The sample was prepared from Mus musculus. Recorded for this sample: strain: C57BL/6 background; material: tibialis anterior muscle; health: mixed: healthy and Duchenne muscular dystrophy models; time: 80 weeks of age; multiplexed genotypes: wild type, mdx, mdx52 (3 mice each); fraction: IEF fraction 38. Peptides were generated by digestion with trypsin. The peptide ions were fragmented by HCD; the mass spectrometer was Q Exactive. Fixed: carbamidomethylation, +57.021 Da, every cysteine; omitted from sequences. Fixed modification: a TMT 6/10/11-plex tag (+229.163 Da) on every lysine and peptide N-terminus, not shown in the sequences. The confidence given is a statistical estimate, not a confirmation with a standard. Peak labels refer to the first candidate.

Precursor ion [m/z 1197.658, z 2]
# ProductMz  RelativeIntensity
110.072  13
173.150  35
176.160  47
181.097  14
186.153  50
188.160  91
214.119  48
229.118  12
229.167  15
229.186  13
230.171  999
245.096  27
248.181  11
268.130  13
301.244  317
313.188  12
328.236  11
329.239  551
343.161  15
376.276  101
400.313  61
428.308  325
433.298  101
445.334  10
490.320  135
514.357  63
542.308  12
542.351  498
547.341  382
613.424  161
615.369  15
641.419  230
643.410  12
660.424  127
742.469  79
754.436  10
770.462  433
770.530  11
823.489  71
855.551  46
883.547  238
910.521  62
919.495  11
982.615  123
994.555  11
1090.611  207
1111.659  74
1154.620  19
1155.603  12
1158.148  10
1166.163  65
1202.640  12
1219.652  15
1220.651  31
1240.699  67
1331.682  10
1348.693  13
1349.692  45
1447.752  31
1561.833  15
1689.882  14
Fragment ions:
m/z 376.276: y1 +K
m/z 433.298: y2 +G
m/z 490.320: y3 +G
m/z 547.341: y4 +G
m/z 660.424: y5 +I
m/z 823.489: y6 +Y
m/z 910.521: y7 +S
m/z 1154.620: y9 +PM(+15.99)
m/z 329.239: b1 +V
m/z 428.308: b2 +V
m/z 542.351: b3 +N
m/z 641.419: b4 +V
m/z 770.462: b5 +E
m/z 883.547: b6 +I
m/z 982.615: b7 +V
m/z 1111.659: b8 +E
m/z 1240.699: b9 +E
m/z 1090.611: y9-CH4SO
m/z 1219.652: y10-CH4SO
m/z 1348.693: y11-CH4SO
m/z 1689.882: y14-CH4SO
m/z 301.244: a1
m/z 400.313: a2
m/z 514.357: a3
m/z 613.424: a4
m/z 742.469: a5
m/z 855.551: a6
m/z 214.119: VN internal
m/z 229.118: VE internal
m/z 245.096: PM(+15.99) internal
m/z 313.188: VNV internal
m/z 343.161: NVE internal
m/z 230.171: intact tag
Proposed peptide: VVNVEIVEEPM(+15.99)SYIGGGK
Probability: 99%
PTMs: oxidation on M11 | Calculated mass: 2393.2918 Da | Intensity explained: 90% | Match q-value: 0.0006 | Protein match: Synemin (Synm, Q70IV5) | Neutral mass: 2393.301 Da